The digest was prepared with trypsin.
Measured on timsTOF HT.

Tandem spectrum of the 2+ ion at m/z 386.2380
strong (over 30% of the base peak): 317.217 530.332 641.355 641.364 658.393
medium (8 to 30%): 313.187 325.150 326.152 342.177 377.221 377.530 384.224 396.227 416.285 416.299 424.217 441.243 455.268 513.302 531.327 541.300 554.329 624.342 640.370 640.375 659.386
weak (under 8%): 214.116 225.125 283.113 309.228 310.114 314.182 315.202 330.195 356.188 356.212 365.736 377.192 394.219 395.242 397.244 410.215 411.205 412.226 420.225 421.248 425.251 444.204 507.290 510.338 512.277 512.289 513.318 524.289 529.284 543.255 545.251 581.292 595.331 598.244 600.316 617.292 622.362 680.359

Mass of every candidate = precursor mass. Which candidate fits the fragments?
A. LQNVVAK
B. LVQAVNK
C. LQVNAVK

Chosen: A (LQNVVAK). Matched b and y ions: 7 for A, 1 for B and 4 for C.

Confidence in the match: 0.90
Explained peaks:
658.393 → y6
530.332 → y5
641.364 → y6-NH3
317.217 → y3
513.302 → y5-NH3
416.285 → y4
455.268 → b4
441.243 → internal-QNVV
554.329 → b5
342.177 → internal-QNV
384.224 → internal-NVVA
313.187 → internal-NVV
225.125 → b2-NH3
356.188 → b3